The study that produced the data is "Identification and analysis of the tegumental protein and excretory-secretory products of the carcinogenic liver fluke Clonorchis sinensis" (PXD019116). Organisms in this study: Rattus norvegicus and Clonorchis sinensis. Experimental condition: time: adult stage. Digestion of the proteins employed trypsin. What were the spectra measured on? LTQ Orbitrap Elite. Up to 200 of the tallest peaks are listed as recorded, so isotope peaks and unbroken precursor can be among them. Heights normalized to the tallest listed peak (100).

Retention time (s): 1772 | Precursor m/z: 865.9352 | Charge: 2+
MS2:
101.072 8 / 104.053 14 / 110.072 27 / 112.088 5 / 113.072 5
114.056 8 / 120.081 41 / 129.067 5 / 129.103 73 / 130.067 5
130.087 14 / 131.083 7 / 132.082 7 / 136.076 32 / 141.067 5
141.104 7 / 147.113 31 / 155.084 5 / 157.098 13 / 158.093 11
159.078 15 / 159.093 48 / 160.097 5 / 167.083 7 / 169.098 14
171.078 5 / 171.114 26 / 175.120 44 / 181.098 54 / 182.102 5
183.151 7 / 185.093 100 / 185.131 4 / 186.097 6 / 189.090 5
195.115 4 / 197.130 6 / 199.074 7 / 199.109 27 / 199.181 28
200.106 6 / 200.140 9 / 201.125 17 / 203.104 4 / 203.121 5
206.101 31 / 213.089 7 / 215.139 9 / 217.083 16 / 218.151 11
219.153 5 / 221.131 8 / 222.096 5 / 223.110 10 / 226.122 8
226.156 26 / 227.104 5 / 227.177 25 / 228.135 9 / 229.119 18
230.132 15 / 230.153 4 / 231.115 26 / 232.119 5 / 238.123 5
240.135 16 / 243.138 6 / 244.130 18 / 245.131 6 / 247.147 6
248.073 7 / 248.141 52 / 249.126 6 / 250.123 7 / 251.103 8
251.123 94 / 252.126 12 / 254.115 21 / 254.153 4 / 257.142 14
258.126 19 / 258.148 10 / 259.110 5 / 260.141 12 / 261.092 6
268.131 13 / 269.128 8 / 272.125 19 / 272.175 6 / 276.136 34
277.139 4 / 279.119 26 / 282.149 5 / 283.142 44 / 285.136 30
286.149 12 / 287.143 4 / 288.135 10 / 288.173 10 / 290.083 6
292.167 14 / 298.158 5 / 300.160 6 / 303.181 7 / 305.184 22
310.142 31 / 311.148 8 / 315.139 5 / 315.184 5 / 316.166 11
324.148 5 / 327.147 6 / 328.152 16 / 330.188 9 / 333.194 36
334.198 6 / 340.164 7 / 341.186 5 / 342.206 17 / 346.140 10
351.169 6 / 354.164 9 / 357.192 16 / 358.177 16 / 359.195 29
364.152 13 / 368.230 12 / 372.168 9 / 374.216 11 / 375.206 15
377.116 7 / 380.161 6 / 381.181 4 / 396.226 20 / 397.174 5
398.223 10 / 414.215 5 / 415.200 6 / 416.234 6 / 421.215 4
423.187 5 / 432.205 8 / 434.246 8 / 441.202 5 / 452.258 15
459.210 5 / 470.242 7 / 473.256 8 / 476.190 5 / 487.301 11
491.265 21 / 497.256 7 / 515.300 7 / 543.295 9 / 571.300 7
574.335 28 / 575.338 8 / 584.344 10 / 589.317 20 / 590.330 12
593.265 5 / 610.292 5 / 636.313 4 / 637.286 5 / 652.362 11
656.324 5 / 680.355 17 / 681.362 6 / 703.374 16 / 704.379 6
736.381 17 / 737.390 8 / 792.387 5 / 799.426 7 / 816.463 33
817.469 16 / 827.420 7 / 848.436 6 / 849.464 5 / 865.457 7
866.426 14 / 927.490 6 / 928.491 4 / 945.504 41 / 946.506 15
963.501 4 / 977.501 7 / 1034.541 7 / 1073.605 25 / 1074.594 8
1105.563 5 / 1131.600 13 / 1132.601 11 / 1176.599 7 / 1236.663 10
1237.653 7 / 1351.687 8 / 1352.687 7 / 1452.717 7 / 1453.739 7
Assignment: MFTDYKELESLAQR, probability 99%
Elemental formula: C76H119N19O25S; Monoisotopic mass: 1729.8345 Da; Error: +12.3 ppm; Share of listed intensity explained: 24%; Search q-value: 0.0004; Neutral mass: 1729.856 Da
Peak labels: y1+ = 175.120, y2+ = 303.181, y3+ = 374.216, y4+ = 487.301, y5+ = 574.335, y6+ = 703.374, y7+ = 816.463, y8+ = 945.504, y8++ = 473.256, y9+ = 1073.605, y10+ = 1236.663, y11+ = 1351.687, y12+ = 1452.717, b2+ = 279.119, b3+ = 380.161, y1-NH3+ = 158.093, y2-NH3+ = 286.149, y3-NH3+ = 357.192, y7-NH3+ = 799.426, y8-H2O+ = 927.490, a2+ = 251.123, FTD-H2O internal = 346.140, FTD internal = 364.152, ELES internal = 459.210, imm Q = 101.072, imm M = 104.053, imm R-NH3 = 112.088, imm F = 120.081, imm Y = 136.076, a2+ M+1 = 252.126, y5+ M+1 = 575.338, y6+ M+1 = 704.379, y7+ M+1 = 817.469, y8-H2O+ M+1 = 928.491, y8+ M+1 = 946.506, y11+ M+1 = 1352.687